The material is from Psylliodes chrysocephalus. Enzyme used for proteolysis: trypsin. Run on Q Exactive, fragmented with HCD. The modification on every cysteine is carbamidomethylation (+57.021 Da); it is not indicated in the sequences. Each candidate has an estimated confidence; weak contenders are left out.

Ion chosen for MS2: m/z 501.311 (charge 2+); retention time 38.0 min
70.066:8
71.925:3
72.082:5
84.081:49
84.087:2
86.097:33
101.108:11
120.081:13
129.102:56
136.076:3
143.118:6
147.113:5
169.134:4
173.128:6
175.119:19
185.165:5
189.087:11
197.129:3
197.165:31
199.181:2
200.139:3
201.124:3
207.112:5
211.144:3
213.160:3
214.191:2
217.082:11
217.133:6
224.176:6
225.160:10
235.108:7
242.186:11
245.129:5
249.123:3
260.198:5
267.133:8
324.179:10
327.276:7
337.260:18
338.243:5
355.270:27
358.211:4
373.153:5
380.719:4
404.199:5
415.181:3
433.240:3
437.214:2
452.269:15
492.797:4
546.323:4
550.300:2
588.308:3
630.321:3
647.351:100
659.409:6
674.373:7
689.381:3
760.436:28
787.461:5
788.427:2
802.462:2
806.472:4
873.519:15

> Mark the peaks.
y1 175.119, y3 437.214, y4 550.300, y5 647.351, y5^2 324.179, y6 760.436, y6^2 380.719, y7 873.519, b2 242.186, b3 355.270, y5-17 630.321, b2-18 224.176, b2-17 225.160, b3-18 337.260, b3-17 338.243, a1 101.108, a2 214.191, a3 327.276, precursor-17^2 492.797, int IP 211.144, int PLF 358.211, imm(P) 70.066, imm(K-17) 84.081, imm(L/I) 86.097, imm(F) 120.081

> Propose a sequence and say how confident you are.
- KLIPLFDR 99%

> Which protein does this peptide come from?
10 kDa heat shock protein, mitochondrial (PSYICH_LOCUS6026, A0A9P0CV72), residues 7 to 14.

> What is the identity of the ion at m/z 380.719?
mz=380.719; ion=y6^2; description=the last 6 residues (IPLFDR), charge 2+